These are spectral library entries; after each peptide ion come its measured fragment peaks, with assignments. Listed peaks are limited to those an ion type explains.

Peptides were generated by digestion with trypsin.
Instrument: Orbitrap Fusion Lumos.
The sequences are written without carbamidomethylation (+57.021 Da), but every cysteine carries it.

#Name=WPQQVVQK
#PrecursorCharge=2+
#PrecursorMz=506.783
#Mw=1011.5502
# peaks
826.475 999 <y7> / 809.450 65 <y7-NH3> / 729.425 105 <y6> / 721.364 20 <b6-NH3> / 712.395 77 <y6-NH3> /
680.371 34 <internal PQQVVQ> / 639.322 35 <b5> / 622.294 29 <b5-NH3> / 611.331 14 <a5> / 601.365 141 <y5> /
584.339 61 <y5-NH3> / 552.315 84 <internal PQQVV> / 540.256 25 <b4> / 523.227 24 <b4-NH3> / 498.269 64 <p-NH3++> /
473.308 50 <y4> / 455.264 14 <internal QQVV> / 453.244 113 <internal PQQV> / 395.171 21 <b3-NH3> / 374.239 86 <y3> /
327.201 19 <internal QVV> / 284.139 33 <b2> / 275.171 54 <y2> / 258.144 68 <y2-NH3> / 257.160 54 <y2-H2O> /
256.143 41 <a2> / 228.134 35 <internal QV> / 226.118 62 <internal PQ> / 198.123 11 <internal PQ-CO> / 159.091 369 <imm(W)> /
147.113 78 <y1> / 130.086 41 <y1-NH3> / 129.102 83 <y1-H2O> / 101.071 43 <imm(Q)>
//
ID confidence: secure